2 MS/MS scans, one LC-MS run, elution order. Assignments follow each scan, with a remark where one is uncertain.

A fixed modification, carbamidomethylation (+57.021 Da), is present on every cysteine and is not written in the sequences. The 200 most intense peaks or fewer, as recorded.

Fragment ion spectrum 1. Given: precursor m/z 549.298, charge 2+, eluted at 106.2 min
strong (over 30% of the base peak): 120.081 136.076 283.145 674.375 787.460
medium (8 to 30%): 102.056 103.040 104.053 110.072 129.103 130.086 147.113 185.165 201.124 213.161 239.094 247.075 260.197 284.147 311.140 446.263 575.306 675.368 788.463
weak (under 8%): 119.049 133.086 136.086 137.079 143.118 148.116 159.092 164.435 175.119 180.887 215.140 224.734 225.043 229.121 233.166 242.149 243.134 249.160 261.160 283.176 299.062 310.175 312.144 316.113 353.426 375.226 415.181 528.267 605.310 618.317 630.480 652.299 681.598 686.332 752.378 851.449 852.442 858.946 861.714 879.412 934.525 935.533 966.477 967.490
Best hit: YFIVEADIK
Match probability: 99%
PTMs: none | Precursor neutral mass: 1096.581 Da | Stretches of unproven order: none
Marked peaks:
136.076  immonium Y
283.145  a2+
120.081  immonium F
787.460  y7+
674.375  y6+
311.140  b2+
147.113  y1+
788.463  y7+ iso1
260.197  y2+
575.306  y5+
284.147  a2+ iso1
129.103  y1-H2O+
185.165  IV-CO internal
102.056  immonium E
213.161  IV internal
201.124  VE-CO internal
130.086  y1-NH3+
446.263  y4+
137.079  immonium Y iso1
316.113  EAD internal
934.525  y8+
415.181  VEAD internal
261.160  FI internal
312.144  b2+ iso1
229.121  VE internal
935.533  y8+ iso1
375.226  y3+
233.166  FI-CO internal
148.116  y1+ iso1

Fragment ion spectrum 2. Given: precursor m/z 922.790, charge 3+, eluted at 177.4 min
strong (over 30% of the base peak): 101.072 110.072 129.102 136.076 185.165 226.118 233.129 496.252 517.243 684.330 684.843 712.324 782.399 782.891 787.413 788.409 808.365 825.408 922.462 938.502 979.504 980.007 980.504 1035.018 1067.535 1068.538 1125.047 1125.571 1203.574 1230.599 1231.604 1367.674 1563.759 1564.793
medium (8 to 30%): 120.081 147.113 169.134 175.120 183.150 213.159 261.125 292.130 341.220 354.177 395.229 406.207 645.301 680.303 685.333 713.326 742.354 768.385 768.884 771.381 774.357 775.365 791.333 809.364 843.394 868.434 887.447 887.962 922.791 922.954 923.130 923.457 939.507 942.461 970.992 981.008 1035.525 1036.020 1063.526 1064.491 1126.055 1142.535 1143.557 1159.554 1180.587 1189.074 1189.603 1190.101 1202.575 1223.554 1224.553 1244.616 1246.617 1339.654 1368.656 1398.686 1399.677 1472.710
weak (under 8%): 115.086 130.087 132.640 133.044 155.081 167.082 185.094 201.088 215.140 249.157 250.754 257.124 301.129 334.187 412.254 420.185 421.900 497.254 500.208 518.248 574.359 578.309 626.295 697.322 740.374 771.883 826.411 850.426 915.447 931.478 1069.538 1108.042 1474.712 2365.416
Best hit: YPQQYQPSPLPVHYELLTDGYTR as its M+1 isotope
Match probability: 80%
Could also be: YPQQYQ[+0.9840]PSPLPVHYELLTDGYTR (confidence 10%)
Precursor neutral mass: 2765.348 Da (M+1 peak)
Marked peaks for the first candidate:
980.007  y17++ iso1
496.252  y4+
979.504  y17++
110.072  immonium H
808.365  b6+
1230.599  y10+
136.076  immonium Y
782.399  y13++
1067.535  y9+
101.072  immonium Q
1231.604  y10+ iso1
922.462  p+++
712.324  y6+
938.502  y8+
517.243  b4+
1068.538  y9+ iso1
980.504  y17++ iso2
226.118  PQ internal
1367.674  y11+
1035.018  y18-NH3++
825.408  y7+
1563.759  y13+
233.129  a2+
1125.047  y19++
1203.574  b10+ iso1
684.330  y11++
680.303  b5+
922.791  p+++ iso1
1202.575  b10+
809.364  b6+ iso1
1035.525  y18-NH3++ iso1
923.457  p+++ iso3
292.130  QY internal
261.125  b2+
768.385  b13++
354.177  PQQ internal
1036.020  y18-NH3++ iso2
395.229  PSPL internal
1398.686  b12+
645.301  PQQYQ internal
887.447  y15++
175.120  y1+
1180.587  y20-NH3++
970.992  b16++
1244.616  y21-NH3++
939.507  y8+ iso1
923.130  p+++ iso2
742.354  PQQYQP internal
981.008  y17++ iso3
791.333  b6-NH3+
1189.074  y20++
768.884  b13++ iso1
713.326  y6+ iso1
420.185  QQY internal
257.124  QQ internal
334.187  PVH internal
185.094  PS internal
1069.538  y9+ iso2
518.248  b4+ iso1
500.208  b4-NH3+
826.411  y7+ iso1
215.140  LT internal
626.295  PVHYE internal
301.129  HY internal
497.254  PVHY internal
167.082  PS-H2O internal

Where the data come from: In terms of species, the sample is from Homo sapiens. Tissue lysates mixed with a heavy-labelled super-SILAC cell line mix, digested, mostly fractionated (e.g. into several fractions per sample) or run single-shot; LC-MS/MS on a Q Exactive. The sample: material: cell line. Digestion enzyme: trypsin. Method used for fragmentation: HCD.